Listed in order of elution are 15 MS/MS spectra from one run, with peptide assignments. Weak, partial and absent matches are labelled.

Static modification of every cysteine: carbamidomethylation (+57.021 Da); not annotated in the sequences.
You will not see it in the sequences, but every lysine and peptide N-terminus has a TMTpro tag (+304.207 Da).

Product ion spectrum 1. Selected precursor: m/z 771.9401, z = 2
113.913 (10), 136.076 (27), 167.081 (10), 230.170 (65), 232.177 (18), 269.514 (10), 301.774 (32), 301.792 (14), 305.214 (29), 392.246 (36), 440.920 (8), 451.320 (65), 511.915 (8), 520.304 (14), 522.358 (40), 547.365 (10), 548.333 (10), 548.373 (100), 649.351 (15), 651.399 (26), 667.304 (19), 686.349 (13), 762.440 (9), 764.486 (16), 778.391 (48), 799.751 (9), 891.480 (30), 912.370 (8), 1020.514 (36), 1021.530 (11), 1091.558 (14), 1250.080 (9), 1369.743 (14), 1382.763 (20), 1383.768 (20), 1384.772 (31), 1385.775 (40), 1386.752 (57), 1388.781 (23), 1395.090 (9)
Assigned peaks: y1 451.320, y2 522.358, y3 651.399, y4 764.486, b1 392.246, b2 520.304, b3 649.351, b4 778.391, b5 891.480, b6 1020.514, b7 1091.558, p-H2O^2+ 762.440, cleaved tag 305.214
Proposed sequence: SQEEIEAK as its M+1 isotope
Estimated probability: 0.99
Modifications: only the fixed ones
Calculated mass: 1540.8594 Da
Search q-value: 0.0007
Observed mass: 1541.866 Da (M+1 peak)
Order not shown by the fragments: none

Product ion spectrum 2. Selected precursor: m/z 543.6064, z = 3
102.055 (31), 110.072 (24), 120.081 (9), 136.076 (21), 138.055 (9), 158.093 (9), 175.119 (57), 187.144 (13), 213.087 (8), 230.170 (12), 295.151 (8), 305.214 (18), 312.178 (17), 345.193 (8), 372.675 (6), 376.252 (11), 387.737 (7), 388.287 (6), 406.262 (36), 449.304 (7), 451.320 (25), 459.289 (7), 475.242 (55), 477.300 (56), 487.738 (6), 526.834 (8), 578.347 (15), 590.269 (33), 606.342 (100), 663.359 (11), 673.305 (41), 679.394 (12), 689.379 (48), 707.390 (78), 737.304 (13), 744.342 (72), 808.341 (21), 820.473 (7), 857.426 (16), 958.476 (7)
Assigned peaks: y1 175.119, y2 312.178, y3 475.242, y4 590.269, y5 737.304, y6 808.341, b1 406.262, b2 477.300, b3 606.342, b4 707.390, b5 820.473, y1-NH3 158.093, y2-NH3 295.151, y5-CH4SO 673.305, y6-CH4SO 744.342, y7-CH4SO 857.426, y8-CH4SO 958.476, b2-H2O 459.289, b4-H2O 689.379, a2 449.304, a3 578.347, a4 679.394, E immonium 102.055, H immonium 110.072, Y immonium 136.076, cleaved tag 305.214
Proposed sequence: TAETLAM(+15.99)DYHR as its M+1 isotope
Estimated probability: 0.99
Modifications: oxidation on M7
Calculated mass: 1626.7996 Da
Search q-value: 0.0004
Observed mass: 1627.797 Da (M+1 peak)
Order not shown by the fragments: none

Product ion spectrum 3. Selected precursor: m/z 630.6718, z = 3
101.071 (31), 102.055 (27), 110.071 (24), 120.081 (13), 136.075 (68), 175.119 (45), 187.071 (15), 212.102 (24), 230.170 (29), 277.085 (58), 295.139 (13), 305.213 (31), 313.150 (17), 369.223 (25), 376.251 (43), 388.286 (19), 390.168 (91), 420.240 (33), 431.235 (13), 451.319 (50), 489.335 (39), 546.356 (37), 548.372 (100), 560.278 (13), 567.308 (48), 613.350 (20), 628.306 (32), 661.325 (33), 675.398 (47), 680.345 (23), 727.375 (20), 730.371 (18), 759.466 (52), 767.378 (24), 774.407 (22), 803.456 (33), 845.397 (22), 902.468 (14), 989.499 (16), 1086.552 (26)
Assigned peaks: y1 175.119, y3 431.235, y4 560.278, y5 661.325, y6 774.407, y7 902.468, y8 989.499, y9 1086.552, b1 376.251, b2 489.335, b3 546.356, b4 675.398, b5 803.456, int. QPS-H2O 295.139, int. QPS 313.150, Q immonium 101.071, E immonium 102.055, cleaved tag 305.213
Proposed sequence: ALGEQPSQLTEQQR as its M+1 isotope
Estimated probability: 0.99
Modifications: only the fixed ones
Calculated mass: 1887.9975 Da
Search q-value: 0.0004
Observed mass: 1888.994 Da (M+1 peak)
Order not shown by the fragments: none

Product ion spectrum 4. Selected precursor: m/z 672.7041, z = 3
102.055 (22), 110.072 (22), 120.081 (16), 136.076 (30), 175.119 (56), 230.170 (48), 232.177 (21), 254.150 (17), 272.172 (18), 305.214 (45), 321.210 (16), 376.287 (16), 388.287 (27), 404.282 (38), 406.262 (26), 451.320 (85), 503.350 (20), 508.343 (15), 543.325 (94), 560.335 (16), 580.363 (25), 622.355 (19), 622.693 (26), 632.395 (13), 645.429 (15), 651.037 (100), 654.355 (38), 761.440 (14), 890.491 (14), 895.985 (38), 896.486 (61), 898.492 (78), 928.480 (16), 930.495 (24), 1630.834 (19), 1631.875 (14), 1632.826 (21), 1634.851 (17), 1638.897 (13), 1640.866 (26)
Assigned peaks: y1 451.320, y2 580.363, b1 404.282, b2 503.350, b3 632.395, b4 761.440, b5 890.491, a1 376.287, p-CH4SO^3+ 651.037, E immonium 102.055, cleaved tag 305.214
Proposed sequence: VVEEEM(+15.99)ERIEK as its M+1 isotope
Estimated probability: 0.99
Modifications: oxidation on M6
Calculated mass: 2014.0902 Da
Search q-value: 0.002
Observed mass: 2015.090 Da (M+1 peak)
Order not shown by the fragments: M6-I9

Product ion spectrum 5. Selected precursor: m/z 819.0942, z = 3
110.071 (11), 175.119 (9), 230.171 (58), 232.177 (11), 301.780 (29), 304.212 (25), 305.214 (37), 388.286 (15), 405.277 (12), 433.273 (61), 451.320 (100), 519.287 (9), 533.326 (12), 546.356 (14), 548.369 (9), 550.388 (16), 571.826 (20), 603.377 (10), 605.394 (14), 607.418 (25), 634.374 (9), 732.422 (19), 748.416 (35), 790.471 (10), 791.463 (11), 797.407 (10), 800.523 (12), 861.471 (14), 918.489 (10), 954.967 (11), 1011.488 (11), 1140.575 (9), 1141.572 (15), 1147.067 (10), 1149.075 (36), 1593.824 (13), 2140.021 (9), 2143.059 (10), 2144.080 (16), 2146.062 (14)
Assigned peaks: y1 451.320, y2 607.418, y2^2+ 304.212, y5^2+ 519.287, b1 433.273, b2 546.356, b3 603.377, b4 732.422, b5 861.471, b6 918.489, a1 405.277, cleaved tag 305.214
Proposed sequence: QLGEEGPTGNEWEDRK as its M+2 isotope
Estimated probability: 0.75
Other possibilities: QLGEEGPTGN(+0.98)EWEDRK as its M+1 isotope (0.20)
The 1 Da shift has two readings: isotope or deamidation.
Observed mass: 2454.261 Da (M+2 peak)

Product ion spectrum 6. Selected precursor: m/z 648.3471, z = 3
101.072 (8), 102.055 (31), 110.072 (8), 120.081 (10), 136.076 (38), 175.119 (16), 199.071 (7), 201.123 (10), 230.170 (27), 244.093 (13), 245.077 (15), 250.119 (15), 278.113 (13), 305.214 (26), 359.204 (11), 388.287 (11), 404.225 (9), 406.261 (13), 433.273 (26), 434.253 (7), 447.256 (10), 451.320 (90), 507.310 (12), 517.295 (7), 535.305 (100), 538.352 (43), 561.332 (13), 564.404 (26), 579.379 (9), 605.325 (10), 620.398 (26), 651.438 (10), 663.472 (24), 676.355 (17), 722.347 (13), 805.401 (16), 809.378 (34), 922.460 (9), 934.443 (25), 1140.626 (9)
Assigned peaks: y1 451.320, y2 538.352, y3 651.438, b1 433.273, b2 561.332, b3 676.355, b4 805.401, b5 934.443, Q immonium 101.072, E immonium 102.055, cleaved tag 305.214
Proposed sequence: QQDEELDELSK as its M+1 isotope
Estimated probability: 0.99
Modifications: only the fixed ones
Calculated mass: 1941.0188 Da
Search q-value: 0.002
Observed mass: 1942.019 Da (M+1 peak)
Order not shown by the fragments: L6-E8

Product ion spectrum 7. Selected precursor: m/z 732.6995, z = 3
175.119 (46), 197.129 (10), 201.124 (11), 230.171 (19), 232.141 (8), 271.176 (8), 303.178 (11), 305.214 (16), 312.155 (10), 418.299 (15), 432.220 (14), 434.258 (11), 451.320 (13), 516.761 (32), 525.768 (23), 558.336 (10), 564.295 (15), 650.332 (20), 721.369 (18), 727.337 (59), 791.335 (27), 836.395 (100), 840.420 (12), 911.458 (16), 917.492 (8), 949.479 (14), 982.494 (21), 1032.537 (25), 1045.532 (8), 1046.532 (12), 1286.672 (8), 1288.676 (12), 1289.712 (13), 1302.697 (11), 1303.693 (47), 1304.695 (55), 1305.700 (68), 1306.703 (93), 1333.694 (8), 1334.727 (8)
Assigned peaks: y1 175.119, y2 303.178, y3 432.220, y6 791.335, b1 434.258, b3 650.332, b4 721.369, b5 836.395, b6 949.479, y6-CH4SO 727.337, y7-CH4SO 840.420, y8-CH4SO 911.458, y9-CH4SO 982.494, cleaved tag 305.214
Proposed sequence: ETDADITVAALPM(+15.99)DEQR as its M+1 isotope
Estimated probability: 0.99
Modifications: oxidation on M13
Calculated mass: 2194.0748 Da
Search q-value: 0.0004
Observed mass: 2195.077 Da (M+1 peak)
Order not shown by the fragments: T2-D3, T7-L11, P12-D14

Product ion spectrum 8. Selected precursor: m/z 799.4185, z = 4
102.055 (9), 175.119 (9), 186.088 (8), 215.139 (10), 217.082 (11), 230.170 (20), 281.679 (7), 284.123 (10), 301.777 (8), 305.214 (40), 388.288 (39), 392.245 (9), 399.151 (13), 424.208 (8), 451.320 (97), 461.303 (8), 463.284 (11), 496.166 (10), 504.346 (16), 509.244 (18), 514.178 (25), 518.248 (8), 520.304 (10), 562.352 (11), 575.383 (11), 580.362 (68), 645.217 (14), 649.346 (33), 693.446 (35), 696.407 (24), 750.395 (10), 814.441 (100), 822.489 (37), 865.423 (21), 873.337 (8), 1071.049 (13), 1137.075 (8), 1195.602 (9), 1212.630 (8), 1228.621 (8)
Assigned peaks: y1 451.320, y2 580.362, y3 693.446, y4 822.489, b1 392.245, b2 463.284, b3 520.304, b4 649.346, b5 750.395, b6 865.423, b11^2+ 814.441, y2-H2O 562.352, y2-H2O^2+ 281.679, int. TD 217.082, int. PAD 284.123, int. PADD 399.151, int. AK 504.346, int. PADDD 514.178, int. AAK 575.383, int. PADDDM 645.217, E immonium 102.055, cleaved tag 305.214
Proposed sequence: SAGETDSTAAKPADDDMVELEK as its M+2 isotope
Estimated probability: 0.99
Modifications: only the fixed ones
Calculated mass: 3191.6325 Da
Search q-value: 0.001
Observed mass: 3193.645 Da (M+2 peak)
Order not shown by the fragments: S7-K11, P12-V18

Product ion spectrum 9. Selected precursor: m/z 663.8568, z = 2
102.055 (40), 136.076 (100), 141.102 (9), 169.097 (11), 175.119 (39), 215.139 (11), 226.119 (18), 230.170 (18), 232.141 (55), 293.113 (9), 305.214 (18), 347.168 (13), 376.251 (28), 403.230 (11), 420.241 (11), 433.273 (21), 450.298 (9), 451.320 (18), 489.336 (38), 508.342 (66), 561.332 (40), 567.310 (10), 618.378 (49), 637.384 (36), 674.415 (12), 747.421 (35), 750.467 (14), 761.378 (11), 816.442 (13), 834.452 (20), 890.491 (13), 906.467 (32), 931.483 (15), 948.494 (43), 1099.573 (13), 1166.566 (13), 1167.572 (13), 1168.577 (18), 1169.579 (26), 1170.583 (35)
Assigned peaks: y1 175.119, y3 403.230, y7 906.467, b1 420.241, b2 567.310, E immonium 102.055, cleaved tag 305.214
Proposed sequence: DFINEVER as its M+1 isotope
Estimated probability: 0.25
Observed mass: 1325.699 Da (M+1 peak)

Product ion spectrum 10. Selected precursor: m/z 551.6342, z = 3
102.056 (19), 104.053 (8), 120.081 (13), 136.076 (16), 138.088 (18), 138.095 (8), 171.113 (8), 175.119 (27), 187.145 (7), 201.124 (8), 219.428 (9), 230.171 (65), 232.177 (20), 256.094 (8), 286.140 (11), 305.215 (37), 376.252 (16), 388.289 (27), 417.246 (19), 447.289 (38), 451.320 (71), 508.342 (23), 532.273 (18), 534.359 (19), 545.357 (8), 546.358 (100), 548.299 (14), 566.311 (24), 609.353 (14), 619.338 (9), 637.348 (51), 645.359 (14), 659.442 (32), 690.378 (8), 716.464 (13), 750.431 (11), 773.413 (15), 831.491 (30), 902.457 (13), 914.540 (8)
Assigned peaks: y1 175.119, y3 417.246, y4 532.273, y5 645.359, y6 773.413, y7 902.457, b3 566.311, b4 637.348, b5 750.431, b3-H2O 548.299, b4-H2O 619.338, a4 609.353, E immonium 102.056, cleaved tag 305.215
Proposed sequence: SSSALEQLDIER as its M+1 isotope
Estimated probability: 0.99
Modifications: only the fixed ones
Calculated mass: 1650.8749 Da
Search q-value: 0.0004
Observed mass: 1651.881 Da (M+1 peak)
Order not shown by the fragments: S1-S3, I10-E11

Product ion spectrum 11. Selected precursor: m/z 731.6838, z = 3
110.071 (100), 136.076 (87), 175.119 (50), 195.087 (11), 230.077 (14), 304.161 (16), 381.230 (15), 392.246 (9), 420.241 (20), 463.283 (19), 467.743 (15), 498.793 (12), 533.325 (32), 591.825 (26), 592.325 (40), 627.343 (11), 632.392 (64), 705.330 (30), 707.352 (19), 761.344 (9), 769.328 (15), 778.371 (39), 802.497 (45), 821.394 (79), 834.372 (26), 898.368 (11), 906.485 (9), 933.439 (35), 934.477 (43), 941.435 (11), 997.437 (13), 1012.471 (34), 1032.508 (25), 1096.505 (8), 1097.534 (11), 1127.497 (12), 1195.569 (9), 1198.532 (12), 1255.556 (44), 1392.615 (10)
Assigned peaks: y1 175.119, y6 769.328, y7 898.368, y8 997.437, y9 1096.505, b1 392.246, b2 463.283, b3 592.325, b4 707.352, b5 821.394, b6 934.477, b7 1097.534, y6-CH4SO 705.330, y7-CH4SO 834.372, y8-CH4SO 933.439, y9-CH4SO 1032.508, y10-CH4SO 1195.569, a6 906.485, Y immonium 136.076
Proposed sequence: SAEN(+0.98)NLYVVEGM(+15.99)QFDR
Estimated probability: 0.95
Modifications: deamidation on N4 and oxidation on M12
Calculated mass: 2192.0380 Da
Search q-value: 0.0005
Observed mass: 2192.030 Da
Order not shown by the fragments: G11-D15

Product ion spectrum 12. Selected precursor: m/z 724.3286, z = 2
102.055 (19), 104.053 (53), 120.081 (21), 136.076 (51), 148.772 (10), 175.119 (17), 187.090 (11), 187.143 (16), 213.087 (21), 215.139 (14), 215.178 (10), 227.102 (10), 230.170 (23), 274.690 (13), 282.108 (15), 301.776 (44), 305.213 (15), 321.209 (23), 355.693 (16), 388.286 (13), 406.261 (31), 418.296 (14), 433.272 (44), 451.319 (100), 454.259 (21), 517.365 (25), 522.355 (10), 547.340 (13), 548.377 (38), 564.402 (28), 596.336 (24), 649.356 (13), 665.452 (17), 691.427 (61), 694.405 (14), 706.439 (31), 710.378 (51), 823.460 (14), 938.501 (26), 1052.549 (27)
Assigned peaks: b1 433.272, b2 596.336, b3 710.378, b4 823.460, M immonium 104.053, Y immonium 136.076, cleaved tag 305.213
Proposed sequence: QYNLDNMMD
Estimated probability: 0.99
Modifications: only the fixed ones
Calculated mass: 1446.6444 Da
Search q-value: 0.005
Observed mass: 1446.643 Da
Specificity: one end was not made by the enzyme
Order not shown by the fragments: D5-D9

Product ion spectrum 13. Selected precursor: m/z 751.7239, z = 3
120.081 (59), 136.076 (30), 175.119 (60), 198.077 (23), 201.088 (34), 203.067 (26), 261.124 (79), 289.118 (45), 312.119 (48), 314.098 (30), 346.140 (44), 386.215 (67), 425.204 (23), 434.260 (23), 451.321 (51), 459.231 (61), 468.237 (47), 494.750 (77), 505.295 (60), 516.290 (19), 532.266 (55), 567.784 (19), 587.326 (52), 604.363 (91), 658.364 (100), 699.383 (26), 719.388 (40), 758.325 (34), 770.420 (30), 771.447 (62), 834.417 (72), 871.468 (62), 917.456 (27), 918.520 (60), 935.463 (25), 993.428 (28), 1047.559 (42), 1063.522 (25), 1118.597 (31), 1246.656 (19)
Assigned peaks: y1 175.119, y4 516.290, y5 587.326, y6 658.364, y7 771.447, y8 918.520, y9 1047.559, y10 1118.597, y12 1246.656, b1 434.260, b2 505.295, b3 604.363, b4 719.388, b5 834.417, b6 935.463, b8 1063.522, b6-H2O 917.456, int. AE 201.088, F immonium 120.081
Proposed sequence: EAVDDTAGAAEFIAANNIR as its M+1 isotope
Estimated probability: 0.99
Modifications: only the fixed ones
Calculated mass: 2251.1405 Da
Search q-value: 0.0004
Observed mass: 2252.150 Da (M+1 peak)
Order not shown by the fragments: N16-I18

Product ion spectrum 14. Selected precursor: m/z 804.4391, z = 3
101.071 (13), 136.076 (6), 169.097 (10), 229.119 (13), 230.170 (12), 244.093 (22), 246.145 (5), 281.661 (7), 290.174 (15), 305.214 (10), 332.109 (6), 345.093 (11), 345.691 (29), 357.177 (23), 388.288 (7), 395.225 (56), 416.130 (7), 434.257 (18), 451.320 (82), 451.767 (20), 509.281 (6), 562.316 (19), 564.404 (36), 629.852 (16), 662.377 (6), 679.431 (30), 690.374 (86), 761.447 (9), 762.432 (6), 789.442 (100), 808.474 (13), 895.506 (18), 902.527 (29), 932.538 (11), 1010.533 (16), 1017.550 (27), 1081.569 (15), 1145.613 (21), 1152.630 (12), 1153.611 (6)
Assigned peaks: y1 451.320, y2 564.404, y3 679.431, y4 808.474, y5 895.506, y6 1010.533, y7 1081.569, b1 434.257, b2 562.316, b3 690.374, b4 789.442, b5 902.527, b6 1017.550, b7 1145.613, a3 662.377, a4 761.447, int. ID 229.119, int. DQ 244.093, int. DSE 332.109, int. IDQ 357.177, Q immonium 101.071, cleaved tag 305.214
Proposed sequence: EQQVIDQLAADSEDLK as its M+1 isotope
Estimated probability: 0.99
Modifications: only the fixed ones
Calculated mass: 2409.2884 Da
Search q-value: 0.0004
Observed mass: 2410.295 Da (M+1 peak)
Order not shown by the fragments: L8-A9

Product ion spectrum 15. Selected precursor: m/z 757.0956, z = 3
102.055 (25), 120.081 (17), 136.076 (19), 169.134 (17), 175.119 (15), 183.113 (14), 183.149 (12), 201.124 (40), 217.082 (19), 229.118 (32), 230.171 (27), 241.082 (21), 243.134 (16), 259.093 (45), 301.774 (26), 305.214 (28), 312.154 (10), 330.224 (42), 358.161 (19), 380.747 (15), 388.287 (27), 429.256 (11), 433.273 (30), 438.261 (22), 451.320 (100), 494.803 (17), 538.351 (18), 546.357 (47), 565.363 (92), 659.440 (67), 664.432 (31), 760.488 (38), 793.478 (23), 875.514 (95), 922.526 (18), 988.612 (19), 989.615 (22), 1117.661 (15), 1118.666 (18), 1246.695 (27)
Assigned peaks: y1 451.320, y2 565.363, y3 664.432, y4 793.478, b1 433.273, b2 546.357, b3 659.440, b4 760.488, b5 875.514, b8 1246.695, int. DL-CO 201.124, int. TD 217.082, int. DL 229.118, int. EE-H2O 241.082, int. LE 243.134, int. EE 259.093, int. DLE 358.161, E immonium 102.055, cleaved tag 305.214
Proposed sequence: QLLTDLEEVEEVNK as its M+2 isotope
Estimated probability: 0.99
Modifications: only the fixed ones
Calculated mass: 2266.2553 Da
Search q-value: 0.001
Observed mass: 2268.265 Da (M+2 peak)
Order not shown by the fragments: L6-E8, V9-E10

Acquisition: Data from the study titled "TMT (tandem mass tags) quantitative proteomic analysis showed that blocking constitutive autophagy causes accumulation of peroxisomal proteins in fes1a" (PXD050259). Organism(s): Arabidopsis thaliana. Sample conditions: material: seedlings; medium: MS solid medium. Protein cleavage by trypsin. MS/MS on Q Exactive HF, fragmentation by HCD.